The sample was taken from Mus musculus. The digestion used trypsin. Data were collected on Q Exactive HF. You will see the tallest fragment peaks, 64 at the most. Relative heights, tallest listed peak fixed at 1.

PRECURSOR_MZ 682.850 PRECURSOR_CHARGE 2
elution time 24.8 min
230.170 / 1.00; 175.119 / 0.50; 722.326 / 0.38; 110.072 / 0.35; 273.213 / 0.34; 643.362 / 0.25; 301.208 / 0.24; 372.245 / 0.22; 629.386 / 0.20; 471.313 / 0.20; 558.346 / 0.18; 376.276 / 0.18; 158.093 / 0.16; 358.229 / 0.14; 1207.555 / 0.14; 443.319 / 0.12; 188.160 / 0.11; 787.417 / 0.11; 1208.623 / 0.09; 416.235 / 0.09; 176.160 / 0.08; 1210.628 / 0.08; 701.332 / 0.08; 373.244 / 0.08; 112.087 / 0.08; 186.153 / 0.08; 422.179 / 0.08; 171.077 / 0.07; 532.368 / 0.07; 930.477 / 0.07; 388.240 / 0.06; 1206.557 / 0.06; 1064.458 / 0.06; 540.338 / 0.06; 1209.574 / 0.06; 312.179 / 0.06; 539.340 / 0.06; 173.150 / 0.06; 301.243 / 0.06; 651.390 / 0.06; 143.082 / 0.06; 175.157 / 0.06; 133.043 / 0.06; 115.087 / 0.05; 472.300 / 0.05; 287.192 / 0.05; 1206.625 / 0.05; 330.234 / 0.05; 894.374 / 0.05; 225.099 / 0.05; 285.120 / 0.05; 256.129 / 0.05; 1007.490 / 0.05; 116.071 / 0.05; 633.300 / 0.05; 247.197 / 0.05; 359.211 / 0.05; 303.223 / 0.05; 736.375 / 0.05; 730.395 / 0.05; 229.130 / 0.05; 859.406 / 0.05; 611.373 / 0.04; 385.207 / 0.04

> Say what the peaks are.
R-NH3 immonium 112.087, C(cam) immonium 133.043, y1-NH3 158.093, y1 175.119, y2-NH3 229.130, tag ion 230.170, a1 273.213, b1 301.208, a2 330.234, b2 358.229, a3 443.319, b3 471.313, b5 643.362, y7 722.326, b6 730.395, b7 787.417, y9 894.374

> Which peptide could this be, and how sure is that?
[TMT6plex]-AGIGDSGC[Carbamidomethyl]TAAR - 0.90

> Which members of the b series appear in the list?
b1, b2, b3, b5, b6 and b7.

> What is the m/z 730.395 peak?
m/z 730.395: b6, the first 6 residues (AGIGDS), charge 1+.